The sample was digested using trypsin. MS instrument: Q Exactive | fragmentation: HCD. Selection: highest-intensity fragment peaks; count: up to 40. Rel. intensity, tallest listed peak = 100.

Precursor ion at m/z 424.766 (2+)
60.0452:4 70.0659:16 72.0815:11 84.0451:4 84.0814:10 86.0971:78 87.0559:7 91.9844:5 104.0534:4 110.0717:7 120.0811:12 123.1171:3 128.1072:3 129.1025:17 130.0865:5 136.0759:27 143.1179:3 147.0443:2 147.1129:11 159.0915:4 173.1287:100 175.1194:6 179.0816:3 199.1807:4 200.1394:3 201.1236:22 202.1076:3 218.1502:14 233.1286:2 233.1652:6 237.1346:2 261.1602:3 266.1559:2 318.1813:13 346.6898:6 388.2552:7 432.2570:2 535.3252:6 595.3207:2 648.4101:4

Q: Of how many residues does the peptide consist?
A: Length: 8 residues.

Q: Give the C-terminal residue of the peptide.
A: K, lysine.

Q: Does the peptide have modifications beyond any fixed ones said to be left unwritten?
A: No modifications to list.

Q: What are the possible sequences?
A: SLLFGIAK (95%)

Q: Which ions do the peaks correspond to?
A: {"y(1)": 147.1129, "y(2)": 218.1502, "y(4)": 388.2552, "y(5)": 535.3252, "y(6)": 648.4101, "b(2)": 201.1236, "y(1)-18": 129.1025, "y(1)-17": 130.0865, "y(2)-18": 200.1394, "a(1)": 60.0452, "a(2)": 173.1287, "int LF-28": 233.1652, "int LF": 261.1602, "int LFG": 318.1813, "imm. K-17": 84.0814, "imm. L/I": 86.0971, "imm. F": 120.0811}

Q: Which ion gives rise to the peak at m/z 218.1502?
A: The peak at m/z 218.1502 is the ion y(2), which here means the last 2 residues (AK), charge 1+.